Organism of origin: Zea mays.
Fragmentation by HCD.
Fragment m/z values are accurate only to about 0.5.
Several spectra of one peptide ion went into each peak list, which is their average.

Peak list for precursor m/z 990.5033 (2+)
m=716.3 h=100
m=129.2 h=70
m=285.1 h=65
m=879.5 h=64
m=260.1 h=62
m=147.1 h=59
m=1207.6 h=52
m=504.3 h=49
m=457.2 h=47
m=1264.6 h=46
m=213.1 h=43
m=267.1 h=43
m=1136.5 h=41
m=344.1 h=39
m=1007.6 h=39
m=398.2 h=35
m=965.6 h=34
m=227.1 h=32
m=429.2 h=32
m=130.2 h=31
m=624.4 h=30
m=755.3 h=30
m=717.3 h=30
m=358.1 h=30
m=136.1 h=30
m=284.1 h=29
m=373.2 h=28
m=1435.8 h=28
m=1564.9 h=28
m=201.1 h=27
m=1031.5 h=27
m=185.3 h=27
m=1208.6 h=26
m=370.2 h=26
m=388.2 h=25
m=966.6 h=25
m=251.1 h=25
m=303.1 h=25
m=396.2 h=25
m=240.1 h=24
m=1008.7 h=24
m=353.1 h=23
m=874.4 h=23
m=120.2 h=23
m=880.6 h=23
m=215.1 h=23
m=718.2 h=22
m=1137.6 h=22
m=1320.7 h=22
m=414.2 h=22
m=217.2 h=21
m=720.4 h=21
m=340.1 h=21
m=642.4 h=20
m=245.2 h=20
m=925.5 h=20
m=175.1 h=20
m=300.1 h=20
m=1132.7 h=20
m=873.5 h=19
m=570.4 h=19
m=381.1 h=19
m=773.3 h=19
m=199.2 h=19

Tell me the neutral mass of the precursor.
The m/z less the proton mass (1.00728), all multiplied by 2, is 1978.992 Da.

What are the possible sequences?
- GGTSIEDLAEKYPDMIIK (high, 99%)

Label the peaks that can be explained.
136.1 imm Y | 147.1 y1 | 260.1 y2 | 285.1 b4-H2O | 303.1 b4 | 373.2 y3 | 388.2 a5 | 398.2 b5-H2O | 504.3 y4 | 716.3 y6 | 717.3 y6 iso1 | 755.3 b8-H2O | 773.3 b8 | 879.5 y7 | 880.6 y7 iso1 | 1007.6 y8 | 1008.7 y8 iso1 | 1136.5 y9 | 1137.6 y9 iso1 | 1207.6 y10 | 1208.6 y10 iso1 | 1264.6 b12 | 1320.7 y11 | 1435.8 y12